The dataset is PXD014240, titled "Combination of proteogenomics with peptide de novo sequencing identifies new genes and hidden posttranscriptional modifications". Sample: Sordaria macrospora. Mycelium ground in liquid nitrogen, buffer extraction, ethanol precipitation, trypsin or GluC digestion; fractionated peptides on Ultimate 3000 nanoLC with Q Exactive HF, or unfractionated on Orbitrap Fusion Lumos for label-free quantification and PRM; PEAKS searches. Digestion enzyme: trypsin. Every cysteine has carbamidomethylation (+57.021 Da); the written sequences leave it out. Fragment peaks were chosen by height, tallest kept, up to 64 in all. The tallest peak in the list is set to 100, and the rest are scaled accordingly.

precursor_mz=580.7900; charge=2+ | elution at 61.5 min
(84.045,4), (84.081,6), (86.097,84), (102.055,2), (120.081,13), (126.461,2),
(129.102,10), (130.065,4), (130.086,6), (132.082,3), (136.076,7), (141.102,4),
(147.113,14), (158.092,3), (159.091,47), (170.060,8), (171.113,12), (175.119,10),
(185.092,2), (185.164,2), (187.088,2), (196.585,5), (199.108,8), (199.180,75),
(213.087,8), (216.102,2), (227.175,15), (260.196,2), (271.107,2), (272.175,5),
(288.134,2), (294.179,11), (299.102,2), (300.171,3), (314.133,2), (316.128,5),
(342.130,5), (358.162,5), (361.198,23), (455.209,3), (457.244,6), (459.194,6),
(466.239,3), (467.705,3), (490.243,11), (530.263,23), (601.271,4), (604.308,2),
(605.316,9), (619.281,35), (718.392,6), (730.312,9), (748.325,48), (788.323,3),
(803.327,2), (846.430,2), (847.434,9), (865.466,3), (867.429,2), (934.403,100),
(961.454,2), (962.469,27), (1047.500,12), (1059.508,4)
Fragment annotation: 175.119: y1 +R, 361.198: y2 +W, 490.243: y3 +E, 619.281: y4 +E, 748.325: y5 +E, 934.403: y6 +W, 467.705: y6^2+, 227.175: b2 +LL, 158.092: y1-NH3, 601.271: y4-H2O, 730.312: y5-H2O, 459.194: y6-NH3^2+, 199.180: a2, 272.175: internal-LW-CO, 288.134: internal-WE-CO, 300.171: internal-LW, 316.128: internal-WE, 84.045: Imm-E-H2O, 86.097: Imm-L/I, 102.055: Imm-E, 159.091: Imm-W
Peptide candidates:
1) LLWEEEWR, very strong, 99%
PTMs: none; Elemental formula: C55H77N13O15; Matched intensity: 65%; Bonds covered: 6 of 7; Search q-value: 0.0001; Protein match: Cyclin-dependent kinases regulatory subunit (SMACR_04976, A0A8S8ZFT5); Protein positions: 75-82; Taxon: Sordaria macrospora; Measured neutral mass: 1159.565 Da